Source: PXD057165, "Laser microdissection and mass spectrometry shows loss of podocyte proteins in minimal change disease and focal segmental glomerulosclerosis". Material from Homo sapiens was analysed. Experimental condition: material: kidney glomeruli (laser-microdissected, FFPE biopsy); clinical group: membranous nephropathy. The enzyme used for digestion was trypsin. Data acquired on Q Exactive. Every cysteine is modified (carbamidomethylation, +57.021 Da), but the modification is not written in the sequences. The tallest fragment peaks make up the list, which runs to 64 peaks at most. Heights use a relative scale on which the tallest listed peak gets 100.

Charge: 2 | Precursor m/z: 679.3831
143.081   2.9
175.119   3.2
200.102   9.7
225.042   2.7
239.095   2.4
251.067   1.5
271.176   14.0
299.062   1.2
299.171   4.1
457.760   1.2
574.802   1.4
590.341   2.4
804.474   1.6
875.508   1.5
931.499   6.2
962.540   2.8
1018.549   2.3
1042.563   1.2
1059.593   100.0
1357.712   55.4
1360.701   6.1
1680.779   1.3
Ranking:
#1 AAGVPSATITWRK, 0.99
Monoisotopic mass: 1356.7514 Da | Error: +0.2 ppm | Backbone bonds with an ion: 7 of 12 | Taxon: Homo sapiens | Order not shown by the fragments: T8-I9, T10-K13
Marked peaks:
mz,ion
143.081,b_2
200.102,b_3
271.176,a_4
299.171,b_4
590.341,y_4
804.474,y_6
875.508,y_7
962.540,y_8
1042.563,y_9-NH3
1059.593,y_9